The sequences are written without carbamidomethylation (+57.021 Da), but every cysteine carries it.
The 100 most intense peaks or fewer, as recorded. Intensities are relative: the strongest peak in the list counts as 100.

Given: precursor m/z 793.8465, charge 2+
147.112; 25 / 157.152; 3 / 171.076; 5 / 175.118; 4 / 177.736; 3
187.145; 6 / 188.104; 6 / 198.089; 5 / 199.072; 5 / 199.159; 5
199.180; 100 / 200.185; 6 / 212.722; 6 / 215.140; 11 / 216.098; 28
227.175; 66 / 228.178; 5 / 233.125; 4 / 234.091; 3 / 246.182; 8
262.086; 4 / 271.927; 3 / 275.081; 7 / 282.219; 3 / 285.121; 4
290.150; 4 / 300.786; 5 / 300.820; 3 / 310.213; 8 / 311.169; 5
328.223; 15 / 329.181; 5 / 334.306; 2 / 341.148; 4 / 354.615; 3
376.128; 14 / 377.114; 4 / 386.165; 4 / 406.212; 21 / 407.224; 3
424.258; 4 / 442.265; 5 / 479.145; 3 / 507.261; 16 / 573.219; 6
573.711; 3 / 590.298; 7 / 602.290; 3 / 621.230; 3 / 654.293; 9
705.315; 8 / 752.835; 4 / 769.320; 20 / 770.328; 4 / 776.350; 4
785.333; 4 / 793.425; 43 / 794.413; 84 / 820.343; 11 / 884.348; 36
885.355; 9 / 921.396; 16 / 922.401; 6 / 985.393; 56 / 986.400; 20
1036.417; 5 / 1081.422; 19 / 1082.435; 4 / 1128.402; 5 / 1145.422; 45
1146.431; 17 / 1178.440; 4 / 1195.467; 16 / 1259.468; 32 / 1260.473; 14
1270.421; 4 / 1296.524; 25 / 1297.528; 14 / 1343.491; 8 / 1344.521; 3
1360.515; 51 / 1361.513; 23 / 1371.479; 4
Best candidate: ILTNCTDDM(ox)TCVK
Conf.: very strong
Elemental formula: C62H107N17O25S3
Monoisotopic mass: 1585.6786 Da
Error: -0.1 ppm
Backbone bonds with an ion: 11 of 12
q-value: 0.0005
Source protein: 4-trimethylaminobutyraldehyde dehydrogenase (Aldh9a1, Q9JLJ3)
Protein positions: 377-389
Observed mass: 1585.678 Da
Termini: one end was not made by the enzyme
Stretches of unproven order: none
Peak identities: 147.11: y1 +K | 246.18: y2 +V | 406.21: y3 +C | 507.26: y4 +T | 654.29: y5 +M(ox) | 769.32: y6 +D | 884.35: y7 +D | 985.39: y8 +T | 1145.42: y9 +C | 573.22: y9 2+ | 1259.47: y10 +N | 1360.52: y11 +T | 227.18: b2 +IL | 328.22: b3 +T | 442.27: b4 +N | 602.29: b5 +C | 590.30: y5-CH4SO | 921.40: y8-CH4SO | 1081.42: y9-CH4SO | 1128.40: y9-NH3 | 1195.47: y10-CH4SO | 621.23: y10-H2O 2+ | 1296.52: y11-CH4SO | 1343.49: y11-NH3 | 310.21: b3-H2O | 424.26: b4-H2O | 199.18: a2 | 785.33: precursor-NH3 2+ | 187.15: internal LT-CO | 188.10: internal TN-CO | 198.09: internal TN-H2O | 215.14: internal LT | 216.10: internal TN | 234.09: internal CT-CO | 262.09: internal CT | 275.08: internal NC | 311.17: internal LTN-H2O | 329.18: internal LTN | 376.13: internal TNC | 377.11: internal CTD | 479.15: internal TDDM(ox) | 200.19: a2 isotope | 228.18: b2 isotope | 770.33: y6 isotope | 885.36: y7 isotope | 922.40: y8-CH4SO isotope | 986.40: y8 isotope | 1082.44: y9-CH4SO isotope | 1146.43: y9 isotope | 1260.47: y10 isotope | 1297.53: y11-CH4SO isotope | 1361.51: y11 isotope

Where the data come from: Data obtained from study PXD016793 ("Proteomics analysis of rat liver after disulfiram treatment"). Sample source (organism): Rattus norvegicus. Experimental condition: strain: Sprague-Dawley; material: liver; treatment: disulfiram; dose: 100 mg/kg body weight; medium: standard diet; time: 12 weeks. The peptides come from proteins digested with trypsin. Spectra were acquired by HCD fragmentation; the instrument was Q Exactive.